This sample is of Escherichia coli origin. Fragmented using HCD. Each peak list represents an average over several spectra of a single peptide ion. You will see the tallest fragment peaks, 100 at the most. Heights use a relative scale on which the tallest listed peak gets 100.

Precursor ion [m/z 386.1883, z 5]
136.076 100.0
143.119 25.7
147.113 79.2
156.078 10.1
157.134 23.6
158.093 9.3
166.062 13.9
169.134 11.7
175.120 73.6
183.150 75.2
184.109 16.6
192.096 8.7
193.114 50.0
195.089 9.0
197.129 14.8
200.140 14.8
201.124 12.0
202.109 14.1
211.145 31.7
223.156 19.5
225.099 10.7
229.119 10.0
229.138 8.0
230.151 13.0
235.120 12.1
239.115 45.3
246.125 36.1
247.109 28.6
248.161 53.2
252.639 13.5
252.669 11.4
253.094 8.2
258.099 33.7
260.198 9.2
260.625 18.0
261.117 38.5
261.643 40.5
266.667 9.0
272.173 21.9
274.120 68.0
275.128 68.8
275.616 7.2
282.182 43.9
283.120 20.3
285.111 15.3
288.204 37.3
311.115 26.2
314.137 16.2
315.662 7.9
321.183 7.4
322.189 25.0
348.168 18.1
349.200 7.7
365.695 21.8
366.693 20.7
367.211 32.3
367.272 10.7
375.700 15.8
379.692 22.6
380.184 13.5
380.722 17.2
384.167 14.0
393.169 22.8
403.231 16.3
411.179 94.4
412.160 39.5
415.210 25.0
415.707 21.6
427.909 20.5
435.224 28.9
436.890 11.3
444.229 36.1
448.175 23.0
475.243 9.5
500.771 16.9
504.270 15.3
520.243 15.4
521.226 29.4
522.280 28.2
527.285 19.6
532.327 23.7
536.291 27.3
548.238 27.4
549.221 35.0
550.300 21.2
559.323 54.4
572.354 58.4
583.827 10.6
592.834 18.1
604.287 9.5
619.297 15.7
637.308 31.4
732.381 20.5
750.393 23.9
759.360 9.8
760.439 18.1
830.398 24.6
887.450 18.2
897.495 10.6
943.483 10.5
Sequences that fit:
1) QYHH[Phospho]PLAIHLDHHTK: 99%
Monoisotopic mass: 1925.9050 Da; Bonds covered: 11 of 14; Protein: D-tagatose-1,6-bisphosphate aldolase subunit GatY (gatY, P0C8J6); Protein positions: 72-86; Residues whose order the peaks leave open: Q1-H4
Peak assignments: {"imm Y": 136.076, "y1": 147.113, "y3-H2O(2+)": 184.109, "y3(2+)": 193.114, "y2-H2O": 230.151, "y2": 248.161, "y4-H2O(2+)": 252.639, "y4(2+)": 261.643, "b2-H2O": 274.120, "int. PLA": 282.182, "int. AIH": 322.189, "y6-H2O(2+)": 366.693, "y3-H2O": 367.211, "y6(2+)": 375.700, "b3-H2O": 411.179, "b3-NH3": 412.160, "y11(3+)": 427.909, "y7-H2O(2+)": 435.224, "y7(2+)": 444.229, "y8(2+)": 500.771, "y4-H2O": 504.270, "y4": 522.280, "y9-H2O(2+)": 527.285, "int. PLAIH": 532.327, "y9(2+)": 536.291, "y10-H2O(2+)": 583.827, "y10(2+)": 592.834, "y5-H2O": 619.297, "y5": 637.308, "y6-H2O": 732.381, "y6": 750.393, "y7": 887.450}